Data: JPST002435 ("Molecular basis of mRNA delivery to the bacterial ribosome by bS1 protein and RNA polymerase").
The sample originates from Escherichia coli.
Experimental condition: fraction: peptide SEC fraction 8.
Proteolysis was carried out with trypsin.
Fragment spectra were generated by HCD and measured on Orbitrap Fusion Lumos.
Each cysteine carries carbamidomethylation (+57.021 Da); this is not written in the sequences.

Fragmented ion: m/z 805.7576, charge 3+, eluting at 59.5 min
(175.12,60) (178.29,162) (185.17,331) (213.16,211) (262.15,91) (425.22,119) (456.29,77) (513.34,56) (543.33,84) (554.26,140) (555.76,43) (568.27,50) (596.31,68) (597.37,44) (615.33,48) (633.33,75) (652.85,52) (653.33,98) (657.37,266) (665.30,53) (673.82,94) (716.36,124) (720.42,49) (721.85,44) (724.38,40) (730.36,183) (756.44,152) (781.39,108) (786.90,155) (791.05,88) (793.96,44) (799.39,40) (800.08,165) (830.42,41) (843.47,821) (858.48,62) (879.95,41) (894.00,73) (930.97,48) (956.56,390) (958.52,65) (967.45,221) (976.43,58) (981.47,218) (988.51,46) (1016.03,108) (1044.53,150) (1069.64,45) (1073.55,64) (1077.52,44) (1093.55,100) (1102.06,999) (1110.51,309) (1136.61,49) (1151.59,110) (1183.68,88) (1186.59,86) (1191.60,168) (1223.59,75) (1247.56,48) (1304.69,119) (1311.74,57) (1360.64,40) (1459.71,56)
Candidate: unidentified